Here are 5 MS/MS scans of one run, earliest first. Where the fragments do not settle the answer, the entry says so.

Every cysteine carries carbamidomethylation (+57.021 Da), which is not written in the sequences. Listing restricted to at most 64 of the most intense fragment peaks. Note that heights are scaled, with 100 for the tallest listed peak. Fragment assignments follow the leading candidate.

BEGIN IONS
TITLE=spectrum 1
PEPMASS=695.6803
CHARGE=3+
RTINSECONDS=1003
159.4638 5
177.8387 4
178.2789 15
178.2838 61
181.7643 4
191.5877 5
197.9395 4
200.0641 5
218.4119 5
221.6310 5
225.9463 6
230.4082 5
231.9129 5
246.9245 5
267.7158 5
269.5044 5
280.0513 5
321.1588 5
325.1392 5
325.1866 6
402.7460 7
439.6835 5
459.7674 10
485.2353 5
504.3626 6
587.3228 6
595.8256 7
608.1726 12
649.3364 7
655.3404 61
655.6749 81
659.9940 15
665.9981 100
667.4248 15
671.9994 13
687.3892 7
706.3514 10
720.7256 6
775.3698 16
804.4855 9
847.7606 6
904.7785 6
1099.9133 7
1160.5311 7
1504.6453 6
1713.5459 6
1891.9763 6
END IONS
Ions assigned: no assignments
Call: unidentified

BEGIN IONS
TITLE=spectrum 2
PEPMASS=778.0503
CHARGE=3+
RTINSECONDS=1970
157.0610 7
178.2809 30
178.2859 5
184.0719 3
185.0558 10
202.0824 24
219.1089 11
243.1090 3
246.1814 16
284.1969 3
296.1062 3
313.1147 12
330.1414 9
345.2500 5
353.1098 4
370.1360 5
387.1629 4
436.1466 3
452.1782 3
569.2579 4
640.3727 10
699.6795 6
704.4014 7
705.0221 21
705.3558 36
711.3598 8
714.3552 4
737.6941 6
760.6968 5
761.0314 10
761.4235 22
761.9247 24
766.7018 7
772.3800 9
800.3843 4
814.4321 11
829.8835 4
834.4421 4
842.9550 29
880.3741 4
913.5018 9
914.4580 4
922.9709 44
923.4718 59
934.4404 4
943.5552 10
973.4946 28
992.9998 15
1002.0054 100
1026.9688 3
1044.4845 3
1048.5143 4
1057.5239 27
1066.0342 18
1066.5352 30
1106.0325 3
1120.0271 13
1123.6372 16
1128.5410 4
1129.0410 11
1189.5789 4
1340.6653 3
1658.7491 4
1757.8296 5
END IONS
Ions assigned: no assignments
Call: unidentified

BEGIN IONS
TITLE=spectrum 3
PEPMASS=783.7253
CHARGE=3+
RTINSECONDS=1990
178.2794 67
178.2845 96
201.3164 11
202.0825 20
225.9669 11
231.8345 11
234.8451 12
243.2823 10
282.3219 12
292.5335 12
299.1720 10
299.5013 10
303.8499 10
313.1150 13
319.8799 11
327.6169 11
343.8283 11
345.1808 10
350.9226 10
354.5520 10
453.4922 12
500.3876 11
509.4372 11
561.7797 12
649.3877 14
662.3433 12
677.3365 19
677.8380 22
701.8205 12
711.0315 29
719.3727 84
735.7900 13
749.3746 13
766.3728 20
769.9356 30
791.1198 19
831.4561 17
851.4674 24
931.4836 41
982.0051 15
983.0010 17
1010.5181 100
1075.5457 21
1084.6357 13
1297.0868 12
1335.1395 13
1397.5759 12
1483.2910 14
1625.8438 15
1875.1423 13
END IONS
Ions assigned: y8+ = 831.4561; y14++ = 769.9356; y15++ +Y = 851.4674; y16++ +C = 931.4836; y17++ +T = 982.0051; y18++ +G = 1010.5181; b2+ +SN = 202.0825; b3-NH3+ = 313.1150
Call: SNQGTCYNQRPIVSVGNEVVK (fairly confident, 90%)

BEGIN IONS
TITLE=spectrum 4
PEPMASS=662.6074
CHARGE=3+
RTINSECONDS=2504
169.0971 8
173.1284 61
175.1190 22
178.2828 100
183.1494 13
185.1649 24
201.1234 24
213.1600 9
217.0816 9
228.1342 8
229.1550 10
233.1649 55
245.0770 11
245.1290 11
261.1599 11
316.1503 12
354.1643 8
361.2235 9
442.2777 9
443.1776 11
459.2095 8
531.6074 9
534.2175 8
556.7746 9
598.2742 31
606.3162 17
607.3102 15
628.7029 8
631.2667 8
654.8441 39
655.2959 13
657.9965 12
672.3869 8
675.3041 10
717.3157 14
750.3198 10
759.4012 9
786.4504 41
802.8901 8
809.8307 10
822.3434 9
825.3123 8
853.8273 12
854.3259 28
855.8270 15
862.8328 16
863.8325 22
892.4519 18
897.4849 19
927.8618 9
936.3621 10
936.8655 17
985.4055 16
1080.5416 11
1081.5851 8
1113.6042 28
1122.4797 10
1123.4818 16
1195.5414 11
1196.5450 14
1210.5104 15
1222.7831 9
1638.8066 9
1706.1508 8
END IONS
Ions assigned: no assignments
Call: no peptide assigned

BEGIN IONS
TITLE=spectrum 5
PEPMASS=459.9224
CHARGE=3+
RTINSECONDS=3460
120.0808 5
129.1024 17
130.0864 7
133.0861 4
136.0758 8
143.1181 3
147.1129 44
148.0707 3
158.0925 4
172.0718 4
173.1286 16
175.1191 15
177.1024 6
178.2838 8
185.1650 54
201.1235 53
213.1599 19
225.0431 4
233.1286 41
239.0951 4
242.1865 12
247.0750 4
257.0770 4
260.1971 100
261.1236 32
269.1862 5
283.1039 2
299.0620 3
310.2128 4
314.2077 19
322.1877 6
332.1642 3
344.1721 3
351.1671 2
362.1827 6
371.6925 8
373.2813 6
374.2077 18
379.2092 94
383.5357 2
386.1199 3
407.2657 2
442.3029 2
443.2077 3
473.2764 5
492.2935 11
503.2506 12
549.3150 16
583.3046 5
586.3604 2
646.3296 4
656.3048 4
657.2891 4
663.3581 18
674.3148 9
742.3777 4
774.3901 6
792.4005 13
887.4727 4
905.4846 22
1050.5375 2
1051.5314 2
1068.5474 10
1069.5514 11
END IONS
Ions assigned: y1+ +R = 175.1191; y2+ +F = 322.1877; y3+ +G = 379.2092; y4+ +I = 492.2935; y5+ +G = 549.3150; y6+ +N = 663.3581; y7+ +E = 792.4005; y8+ +L = 905.4846; y9+ +Y = 1068.5474; y10++ +P = 583.3046; b2+ +VL = 213.1599; b3+ +P = 310.2128; b4+ +Y = 473.2764; b5+ +L = 586.3604; y1-NH3+ = 158.0925; y3-NH3+ = 362.1827; y6-NH3+ = 646.3296; y7-H2O+ = 774.3901; y8-H2O+ = 887.4727; y9-H2O+ = 1050.5375; y9-NH3+ = 1051.5314; a2+ = 185.1650; int(NG) = 172.0718; int(PY-CO) = 233.1286; int(PY) = 261.1236; int(LPY) = 374.2077; int(PYLE) = 503.2506; int(PYLENG) = 674.3148; immonium F = 120.0808; immonium Y = 136.0758; y9+ M+1 = 1069.5514
Call: VLPYLENGIGFR (confident, 99%)

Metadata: The sample: organism: Bacillus subtilis; material: purified RNA polymerase complex; genotype: RNAP from helD and rpoE (delta) deletion strain; treatment: none (RNAP alone); extract: SEC-enriched crosslinked peptides; fraction: SEC fraction 9. The proteins were cleaved with trypsin. Analysis was carried out on Orbitrap Fusion Lumos.